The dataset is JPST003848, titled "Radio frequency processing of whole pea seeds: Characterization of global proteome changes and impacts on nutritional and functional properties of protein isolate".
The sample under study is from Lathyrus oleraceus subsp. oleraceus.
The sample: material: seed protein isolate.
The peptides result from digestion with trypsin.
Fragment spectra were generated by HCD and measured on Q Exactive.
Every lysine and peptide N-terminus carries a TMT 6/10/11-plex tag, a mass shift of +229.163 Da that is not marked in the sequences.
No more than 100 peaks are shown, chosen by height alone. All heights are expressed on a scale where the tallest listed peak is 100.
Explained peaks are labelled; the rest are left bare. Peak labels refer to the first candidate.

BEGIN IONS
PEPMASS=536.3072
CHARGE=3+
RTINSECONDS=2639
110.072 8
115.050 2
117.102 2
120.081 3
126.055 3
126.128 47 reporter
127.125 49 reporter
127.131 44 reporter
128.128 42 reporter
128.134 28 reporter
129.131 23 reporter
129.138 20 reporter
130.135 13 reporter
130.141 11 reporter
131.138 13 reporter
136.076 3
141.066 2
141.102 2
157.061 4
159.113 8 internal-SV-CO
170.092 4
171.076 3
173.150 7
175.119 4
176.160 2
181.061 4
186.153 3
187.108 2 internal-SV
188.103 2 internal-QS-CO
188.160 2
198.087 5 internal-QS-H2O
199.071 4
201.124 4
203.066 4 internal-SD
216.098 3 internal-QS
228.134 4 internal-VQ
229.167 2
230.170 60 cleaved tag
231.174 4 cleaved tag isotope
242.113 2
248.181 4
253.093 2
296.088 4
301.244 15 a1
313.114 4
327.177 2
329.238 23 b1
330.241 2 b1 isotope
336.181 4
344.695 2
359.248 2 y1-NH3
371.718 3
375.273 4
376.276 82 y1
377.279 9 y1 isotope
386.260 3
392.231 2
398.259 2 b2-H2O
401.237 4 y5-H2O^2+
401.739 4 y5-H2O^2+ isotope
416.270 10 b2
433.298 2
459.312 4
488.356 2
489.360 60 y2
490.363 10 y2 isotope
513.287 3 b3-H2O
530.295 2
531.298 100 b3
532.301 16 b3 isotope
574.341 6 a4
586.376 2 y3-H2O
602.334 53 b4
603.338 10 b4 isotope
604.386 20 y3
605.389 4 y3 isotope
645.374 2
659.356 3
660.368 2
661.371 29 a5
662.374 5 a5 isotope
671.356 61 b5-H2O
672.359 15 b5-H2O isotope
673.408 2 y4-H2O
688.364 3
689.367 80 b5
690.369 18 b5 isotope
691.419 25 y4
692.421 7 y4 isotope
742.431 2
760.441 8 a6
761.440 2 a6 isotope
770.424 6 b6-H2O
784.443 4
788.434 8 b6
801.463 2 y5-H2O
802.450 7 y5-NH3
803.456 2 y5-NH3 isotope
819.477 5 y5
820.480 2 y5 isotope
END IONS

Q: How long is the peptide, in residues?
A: 11 residues.

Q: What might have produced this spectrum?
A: VSDASVQSDLK 0.99

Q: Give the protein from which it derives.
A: Mediator of RNA polymerase II transcription subunit 37c (KIW84_035583, A0A9D4Y742, Pisum sativum), residues 81 to 91; number of other genes with the same peptide: 1.